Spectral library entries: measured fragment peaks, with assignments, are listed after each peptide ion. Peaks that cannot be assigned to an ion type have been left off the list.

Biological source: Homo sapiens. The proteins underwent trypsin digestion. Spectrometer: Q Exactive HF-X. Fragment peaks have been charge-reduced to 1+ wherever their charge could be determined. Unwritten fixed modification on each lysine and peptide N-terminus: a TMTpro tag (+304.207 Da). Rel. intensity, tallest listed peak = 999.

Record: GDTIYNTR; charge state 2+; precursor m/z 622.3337
112.087 62 imm R-NH3
136.076 316 imm Y
158.093 113 y(1)-NH3
175.119 494 y(1)
259.140 112 y(2)-NH3
276.167 121 y(2)
305.215 59 tag ion
362.236 33 b(1)
373.183 139 y(3)-NH3
390.210 68 y(3)
477.263 205 b(2)
536.247 74 y(4)-NH3
550.317 26 a(3)
553.273 82 y(4)
578.311 249 b(3)
663.400 73 a(4)
666.360 69 y(5)
673.384 40 b(4)-H2O
691.395 328 b(4)
749.396 26 y(6)-H2O
750.381 31 y(6)-NH3
767.405 999 y(6)
826.464 32 a(5)
854.459 140 b(5)
882.434 45 y(7)
968.502 56 b(6)
1243.662 973 p
Probability correct: 0.99